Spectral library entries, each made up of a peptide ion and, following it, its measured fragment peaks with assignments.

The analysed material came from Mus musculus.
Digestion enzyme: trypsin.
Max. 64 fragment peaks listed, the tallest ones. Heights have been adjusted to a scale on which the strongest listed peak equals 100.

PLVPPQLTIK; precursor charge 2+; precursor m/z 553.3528
101.0716 3 imm Q
102.0555 2
110.0715 10
115.0871 2
120.0809 13
129.1022 22 y1-H2O
130.0865 5 y1-NH3
136.0757 12
143.1182 2
144.0811 2
147.1128 9 y1
155.1173 2
159.0912 5
159.1127 13
166.0610 5
166.1135 2
169.1334 2 int(VP-CO)
173.1280 2
175.1188 10
183.1120 2
183.1491 62 a2
185.1649 2 int(LV-CO)
187.1075 5
187.1436 2 int(LT-CO)
197.1280 3 int(VP)
199.1803 7
201.1229 2
203.1216 2
211.1440 95 b2
213.1594 2 int(LV)
215.1393 2 int(LT)
226.1177 3 int(PQ)
226.1543 2
230.0768 2
242.1497 2 int(QL)
244.1659 7
294.1816 2 int(VPP)
310.2119 13 b3
323.1706 5 int(PPQ)
329.1243 2
339.2005 2 int(PQL)
361.2438 2 y3
398.7497 16 y7^2
408.2612 3
436.2553 9 int(PPQL)
440.2517 2 int(PQLT)
474.3275 3 y4
519.2926 6
535.3184 2
537.3040 9 int(PPQLT)
602.3844 2 y5
622.3905 2
632.3793 6 b6
650.3923 9
665.3237 2
668.3981 5
699.4401 17 y6
750.3385 3
778.4965 6
796.4916 100 y7
878.3950 4
895.5608 15 y8
906.4204 2
1008.6411 3 y9
Probability correct: 99%